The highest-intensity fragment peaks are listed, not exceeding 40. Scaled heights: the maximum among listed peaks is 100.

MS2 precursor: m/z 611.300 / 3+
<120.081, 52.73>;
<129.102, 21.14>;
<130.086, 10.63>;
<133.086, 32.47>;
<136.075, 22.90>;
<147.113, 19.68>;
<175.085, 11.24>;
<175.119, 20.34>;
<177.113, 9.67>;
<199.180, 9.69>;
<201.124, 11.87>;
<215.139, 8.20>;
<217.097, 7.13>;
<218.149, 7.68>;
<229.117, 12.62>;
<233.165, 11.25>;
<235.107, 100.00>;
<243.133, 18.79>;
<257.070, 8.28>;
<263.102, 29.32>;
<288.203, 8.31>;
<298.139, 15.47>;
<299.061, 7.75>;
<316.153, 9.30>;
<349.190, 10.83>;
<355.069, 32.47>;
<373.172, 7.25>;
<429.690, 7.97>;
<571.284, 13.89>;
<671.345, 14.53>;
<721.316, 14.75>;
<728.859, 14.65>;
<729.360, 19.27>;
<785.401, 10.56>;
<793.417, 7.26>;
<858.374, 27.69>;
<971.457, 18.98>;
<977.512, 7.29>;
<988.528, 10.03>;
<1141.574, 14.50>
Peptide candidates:
1. DFIDSLGLLHEQN(+0.98)MAK - 70%
2. DFIDSLGLLHEQ(+0.98)NMAK - 30%
Annotation, assuming the first: imm F at 120.081; y1-H2O at 129.102; y1-NH3 at 130.086; y1 at 147.113; y2-NH3 at 201.124; y2 at 218.149; int ID at 229.117; a2 at 235.107; b2 at 263.102; y3 at 349.190; int DSLG at 373.172; y7^2 at 429.690; y10^2 at 571.284; y12^2 at 671.345; y6 at 721.316; y13^2 at 728.859; y13^2+i at 729.360; y14^2 at 785.401; y7 at 858.374; y8 at 971.457; y10 at 1141.574

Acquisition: The sample analysed here came from Homo sapiens. Sample details: run type: fraction series; strain: HEK293; material: cells; dose: 250 µg peptide; fraction: 02. The proteins underwent trypsin digestion. Ions fragmented via HCD.